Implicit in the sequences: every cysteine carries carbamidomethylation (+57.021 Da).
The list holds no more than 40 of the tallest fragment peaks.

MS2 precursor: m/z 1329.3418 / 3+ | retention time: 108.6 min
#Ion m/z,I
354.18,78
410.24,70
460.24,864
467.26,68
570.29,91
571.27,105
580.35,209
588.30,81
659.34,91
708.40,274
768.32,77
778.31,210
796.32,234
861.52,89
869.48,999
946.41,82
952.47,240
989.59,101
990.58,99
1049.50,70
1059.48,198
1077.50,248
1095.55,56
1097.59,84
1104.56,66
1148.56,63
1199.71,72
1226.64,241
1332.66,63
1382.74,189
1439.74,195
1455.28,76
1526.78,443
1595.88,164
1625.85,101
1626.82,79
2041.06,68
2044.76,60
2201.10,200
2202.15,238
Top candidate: MDDFSSLPALPQQLIQPLTTYVSGGVEEVPLAQPESK via the M+1 peak
Match confidence: 55%
Alternatives: MDDFSSLPALPQQLIQ(+0.98)PLTTYVSGGVEEVPLAQPESK (15%); MDDFSSLPALPQ(+0.98)QLIQPLTTYVSGGVEEVPLAQPESK (10%); MDDFSSLPALPQQ(+0.98)LIQPLTTYVSGGVEEVPLAQPESK (10%)
Precursor neutral mass: 3985.004 Da (M+1 peak)
Ion assignments for the leading candidate:
460.24,y4
588.30,y5
659.34,y6
869.48,y8
1097.59,y10
1226.64,y11
1382.74,y13
1439.74,y14
1526.78,y15
1625.85,y16
2201.10,y21
796.32,b7
1077.50,b10
570.29,y5-H2O
571.27,y5-NH3
778.31,b7-H2O
946.41,b9-H2O
1059.48,b10-H2O
768.32,a7
1049.50,a10
354.18,int. PQQ
410.24,int. ALPQ
467.26,int. LPQQ
580.35,int. PQQLI
708.40,int. PQQLIQ

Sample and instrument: The analysed material came from Homo sapiens. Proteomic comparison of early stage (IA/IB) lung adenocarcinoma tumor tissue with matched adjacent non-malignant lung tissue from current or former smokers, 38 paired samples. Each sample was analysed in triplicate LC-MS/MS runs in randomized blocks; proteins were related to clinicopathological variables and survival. Experimental condition: material: lung tissue; clinical group: lung adenocarcinoma tumor; method: nanoLC-MS/MS, Q Exactive Plus, data-dependent, label-free. Ions fragmented via HCD.